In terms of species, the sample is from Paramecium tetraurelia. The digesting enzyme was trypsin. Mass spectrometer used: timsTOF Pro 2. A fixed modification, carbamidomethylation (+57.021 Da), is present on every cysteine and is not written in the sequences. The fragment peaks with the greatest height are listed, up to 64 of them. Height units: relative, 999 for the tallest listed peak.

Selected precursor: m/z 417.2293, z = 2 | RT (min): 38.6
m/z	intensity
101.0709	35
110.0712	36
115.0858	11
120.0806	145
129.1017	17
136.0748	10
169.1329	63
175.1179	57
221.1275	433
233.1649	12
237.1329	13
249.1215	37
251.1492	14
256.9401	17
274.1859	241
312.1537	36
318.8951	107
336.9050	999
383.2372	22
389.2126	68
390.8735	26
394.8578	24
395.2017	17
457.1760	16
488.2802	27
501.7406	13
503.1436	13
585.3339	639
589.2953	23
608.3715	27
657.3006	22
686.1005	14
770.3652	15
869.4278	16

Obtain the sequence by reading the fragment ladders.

At charge 2+, a precursor m/z of 417.2293 gives a neutral mass of 832.444 Da.

Beginning at water plus a proton (19.018), read the y ions from the C-terminus:
y1 175.1179: +156.1001 = R
y2 274.1859: +99.0680 = V
y3 389.2126: +115.0267 = D
y4 488.2802: +99.0676 = V
y5 585.3339: +97.0537 = P
Interval from the last y ion to the full peptide (MH+): 248.12 = maybe F + T; order not shown

So far the sequence reads [gap 248.12]PVDVR, with masses in place of the unread parts.

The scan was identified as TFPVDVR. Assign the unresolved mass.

- TF: calculated 248.116, observed 248.12
Its calculated mass is 832.444 Da, and the precursor gives 832.444.

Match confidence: 98%
Peak identities: 175.1179 [y1]; 274.1859 [y2]; 389.2126 [y3]; 488.2802 [y4]; 585.3339 [y5]; 249.1215 [b2]; 221.1275 [a2]; 312.1537 [internal PVD]; 120.0806 [imm. F]